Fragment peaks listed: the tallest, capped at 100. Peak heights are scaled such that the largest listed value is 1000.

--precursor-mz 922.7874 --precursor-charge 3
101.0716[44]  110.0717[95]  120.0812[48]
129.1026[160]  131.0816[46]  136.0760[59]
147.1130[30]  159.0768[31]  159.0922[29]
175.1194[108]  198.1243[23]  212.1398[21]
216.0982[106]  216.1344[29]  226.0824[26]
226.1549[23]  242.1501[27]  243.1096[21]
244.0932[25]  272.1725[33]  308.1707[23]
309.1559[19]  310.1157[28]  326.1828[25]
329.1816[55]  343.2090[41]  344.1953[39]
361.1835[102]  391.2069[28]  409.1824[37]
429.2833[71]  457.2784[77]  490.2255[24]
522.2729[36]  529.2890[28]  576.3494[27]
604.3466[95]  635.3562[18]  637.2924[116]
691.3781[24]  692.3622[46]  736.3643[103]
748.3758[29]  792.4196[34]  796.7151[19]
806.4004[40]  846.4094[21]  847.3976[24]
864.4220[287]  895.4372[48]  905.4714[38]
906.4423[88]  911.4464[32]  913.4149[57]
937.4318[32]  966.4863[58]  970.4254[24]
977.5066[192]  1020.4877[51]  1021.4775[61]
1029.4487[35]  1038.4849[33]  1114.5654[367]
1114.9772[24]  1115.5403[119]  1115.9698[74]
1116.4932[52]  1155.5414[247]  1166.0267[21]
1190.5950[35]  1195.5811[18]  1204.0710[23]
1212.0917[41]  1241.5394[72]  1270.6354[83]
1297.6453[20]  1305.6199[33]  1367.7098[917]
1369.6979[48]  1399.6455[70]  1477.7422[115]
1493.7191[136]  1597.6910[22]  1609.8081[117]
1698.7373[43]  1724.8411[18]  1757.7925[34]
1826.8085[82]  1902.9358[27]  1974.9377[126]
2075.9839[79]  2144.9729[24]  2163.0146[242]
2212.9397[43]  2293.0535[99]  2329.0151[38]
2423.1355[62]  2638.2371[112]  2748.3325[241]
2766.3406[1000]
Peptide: KSQIFSTYSDNQPGVHIQVFEGER
Confidence: firm
Modified residues: none
Elemental formula: C122H184N34O40
Intensity explained: 70%
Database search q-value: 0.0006
Order not fixed by the main ion series: N11-Q12, P13-V15, G22-E23
Ion assignments:
mz,ion
101.0716,imm Q
110.0717,imm H
120.0812,imm F
136.0760,imm Y
175.1194,y1
198.1243,b2-18
216.0982,internal SQ
216.1344,b2
242.1501,internal QI
243.1096,internal NQ
326.1828,b3-18
329.1816,internal SQI
344.1953,b3
361.1835,y3
391.2069,internal PGVH
429.2833,a4
457.2784,b4
490.2255,y4
576.3494,a5
604.3466,b5
637.2924,y5
691.3781,b6
736.3643,y6
792.4196,b7
846.4094,y7-18
847.3976,y7-17
864.4220,y7
895.4372,b16(2+)
906.4423,y16(2+)
977.5066,y8
1038.4849,y18(2+)
1114.5654,y9
1155.5414,y20(2+)
1212.0917,y21(2+)
1367.7098,y12
1399.6455,b12
1477.7422,y13-18
1609.8081,y14
1724.8411,y15
1902.9358,b17
1974.9377,y17
2075.9839,y18
2163.0146,y19
2293.0535,y20-17
2423.1355,y21
2638.2371,y23
2766.3406,precursor

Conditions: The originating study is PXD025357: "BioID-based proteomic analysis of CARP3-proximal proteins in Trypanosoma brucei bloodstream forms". The origin of the sample is Trypanosoma brucei. Sample conditions: material: cells; time: bloodstream form. Protease used: trypsin. Acquisition instrument: Q Exactive. Fragments with a clear isotope pattern were recalculated as singly charged ions.